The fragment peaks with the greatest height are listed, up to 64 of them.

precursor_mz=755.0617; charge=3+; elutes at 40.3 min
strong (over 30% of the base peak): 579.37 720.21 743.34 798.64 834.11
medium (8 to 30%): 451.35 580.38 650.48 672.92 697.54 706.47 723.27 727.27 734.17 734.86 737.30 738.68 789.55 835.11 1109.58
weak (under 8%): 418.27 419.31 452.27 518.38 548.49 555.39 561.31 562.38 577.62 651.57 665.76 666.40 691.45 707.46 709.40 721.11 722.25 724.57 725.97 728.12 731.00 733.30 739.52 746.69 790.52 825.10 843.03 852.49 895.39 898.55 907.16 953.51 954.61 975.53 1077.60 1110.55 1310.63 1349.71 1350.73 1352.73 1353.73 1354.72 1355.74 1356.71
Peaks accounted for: {"451.35": "y1+", "579.37": "y2+", "650.48": "y3+", "852.49": "y5+", "953.51": "y6+", "709.40": "b4+", "895.39": "b6+", "1109.58": "b8+", "555.39": "b8++", "1310.63": "b10+", "706.47": "b11++", "843.03": "b14++", "907.16": "b15++", "562.38": "y2-NH3+", "691.45": "b4-H2O+", "697.54": "b11-H2O++", "798.64": "b13-H2O++", "834.11": "b14-H2O++", "518.38": "a3+", "452.27": "y1+ iso1", "580.38": "y2+ iso1", "651.57": "y3+ iso1", "1110.55": "b8+ iso1"}
Best match: (+304.21)-GPSYGEDVSNTTTAQK(+304.21)
Estimated probability: 99%
Alternatives: none in contention
Cleavages seen: 8 of 15; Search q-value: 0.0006; Stretches of unproven order: G1-Y4, G5-E6, D7-V8, S9-N10

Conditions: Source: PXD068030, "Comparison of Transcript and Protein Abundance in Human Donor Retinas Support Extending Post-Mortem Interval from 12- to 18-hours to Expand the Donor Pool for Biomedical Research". The sample was taken from Homo sapiens. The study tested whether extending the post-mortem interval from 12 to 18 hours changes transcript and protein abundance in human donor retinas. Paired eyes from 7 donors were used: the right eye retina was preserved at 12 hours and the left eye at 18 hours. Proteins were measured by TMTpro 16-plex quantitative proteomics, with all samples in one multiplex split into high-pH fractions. Conditions of this sample: material: retina (macular punch inferior to fovea); mixed in multiplex: post-mortem interval 12 h and 18 h, 7 donors; fraction: high pH fraction 21% acetonitrile. The proteins underwent trypsin digestion. Acquisition: CID on Orbitrap Eclipse. Fragments were measured at unit resolution, so match them within 0.5 m/z.